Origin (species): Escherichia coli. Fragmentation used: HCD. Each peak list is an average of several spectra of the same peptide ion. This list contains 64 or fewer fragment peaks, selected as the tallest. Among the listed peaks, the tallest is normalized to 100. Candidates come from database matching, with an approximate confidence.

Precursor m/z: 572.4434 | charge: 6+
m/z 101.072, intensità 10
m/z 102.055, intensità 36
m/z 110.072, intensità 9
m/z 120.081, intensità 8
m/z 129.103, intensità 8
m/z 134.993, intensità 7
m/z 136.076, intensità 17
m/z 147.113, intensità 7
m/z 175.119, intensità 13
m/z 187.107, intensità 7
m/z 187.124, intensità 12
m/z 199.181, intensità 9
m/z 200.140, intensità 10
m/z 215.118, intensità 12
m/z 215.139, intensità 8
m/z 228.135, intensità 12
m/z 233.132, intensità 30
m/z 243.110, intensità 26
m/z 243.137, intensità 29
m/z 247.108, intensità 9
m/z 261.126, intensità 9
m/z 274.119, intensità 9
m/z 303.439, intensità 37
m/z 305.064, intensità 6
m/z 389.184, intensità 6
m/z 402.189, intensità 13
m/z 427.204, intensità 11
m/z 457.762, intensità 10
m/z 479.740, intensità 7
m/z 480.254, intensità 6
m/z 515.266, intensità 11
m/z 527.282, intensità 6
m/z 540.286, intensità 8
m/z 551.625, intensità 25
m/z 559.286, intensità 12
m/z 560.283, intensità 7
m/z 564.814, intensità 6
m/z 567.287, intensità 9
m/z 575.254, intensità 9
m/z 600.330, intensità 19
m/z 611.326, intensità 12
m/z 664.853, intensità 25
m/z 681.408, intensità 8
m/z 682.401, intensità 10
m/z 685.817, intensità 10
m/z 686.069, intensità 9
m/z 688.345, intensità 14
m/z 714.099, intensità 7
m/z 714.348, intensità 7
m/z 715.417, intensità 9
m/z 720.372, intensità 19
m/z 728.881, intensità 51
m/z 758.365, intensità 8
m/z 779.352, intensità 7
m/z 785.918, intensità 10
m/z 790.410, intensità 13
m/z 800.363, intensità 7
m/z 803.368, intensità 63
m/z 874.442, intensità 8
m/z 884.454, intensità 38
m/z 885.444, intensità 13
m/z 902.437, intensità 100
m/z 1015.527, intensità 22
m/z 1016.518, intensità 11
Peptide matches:
1. QYITALN[+0.9840]IIHYM[+15.9949]HDKYSYEASLM[+15.9949]ALHDR: 90%
Formula: C153H229N39O47S2
Explained intensity: 19%
Backbone bonds with an ion: 9 of 27
Species: Escherichia coli
Peak labels:
mz,ion
102.055,imm(E)
136.076,imm(Y)
175.119,y1
559.286,b5-H2O
611.326,y5
427.204,y3
515.266,y9²⁺
101.072,a1
567.287,y14³⁺
110.072,imm(H)
274.119,b2-H2O
758.365,y6
540.286,y4
560.283,b5-NH3
479.740,y8²⁺
800.363,y19³⁺